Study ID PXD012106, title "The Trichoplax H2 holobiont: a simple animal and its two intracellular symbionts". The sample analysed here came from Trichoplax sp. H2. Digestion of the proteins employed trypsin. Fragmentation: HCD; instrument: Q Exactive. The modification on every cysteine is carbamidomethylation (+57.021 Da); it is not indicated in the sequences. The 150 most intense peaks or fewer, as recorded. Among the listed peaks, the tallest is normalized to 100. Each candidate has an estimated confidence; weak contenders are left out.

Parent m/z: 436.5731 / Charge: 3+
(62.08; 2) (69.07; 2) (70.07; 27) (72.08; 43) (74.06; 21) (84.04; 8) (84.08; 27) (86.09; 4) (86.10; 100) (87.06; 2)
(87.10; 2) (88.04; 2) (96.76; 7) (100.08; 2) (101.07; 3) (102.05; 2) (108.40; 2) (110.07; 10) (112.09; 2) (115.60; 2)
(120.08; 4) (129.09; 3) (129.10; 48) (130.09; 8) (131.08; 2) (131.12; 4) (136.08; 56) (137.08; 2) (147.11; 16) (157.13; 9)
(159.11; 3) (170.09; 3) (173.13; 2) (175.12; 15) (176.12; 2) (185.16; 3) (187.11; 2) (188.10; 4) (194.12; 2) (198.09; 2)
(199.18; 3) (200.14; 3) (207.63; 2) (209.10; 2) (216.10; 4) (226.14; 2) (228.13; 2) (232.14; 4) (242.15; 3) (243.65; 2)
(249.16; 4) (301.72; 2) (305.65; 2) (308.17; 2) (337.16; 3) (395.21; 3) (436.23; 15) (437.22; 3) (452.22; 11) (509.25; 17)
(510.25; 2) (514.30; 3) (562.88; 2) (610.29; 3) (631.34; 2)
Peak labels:
175.12,y1 +R
232.14,y2 +G
395.21,y3 +Y
452.22,y4 +G
509.25,y5 +G
610.29,y6 +T
305.65,y6(2+)
200.14,b2 +AK
514.30,b5 +NTV
188.10,int NT-CO
198.09,int NT-H2O
216.10,int NT
72.08,immonium V
74.06,immonium T
84.08,immonium K-NH3
86.10,immonium L/I
87.06,immonium N
112.09,immonium R-NH3
136.08,immonium Y
87.10,immonium L/I M+1
137.08,immonium Y M+1
176.12,y1 M+1
510.25,y5 M+1
ID: AKNTVLATGGYGR (99%)
PTMs: none
Elemental formula: C56H94N18O18
Theoretical neutral mass: 1306.6993 Da
Matched intensity: 59%
Cleavages seen: 8 of 12
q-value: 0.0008
Protein match: Succinate dehydrogenase [ubiquinone] flavoprotein subunit, mitochondrial (TRIADDRAFT_38520, B3SD21)
Location: 172-184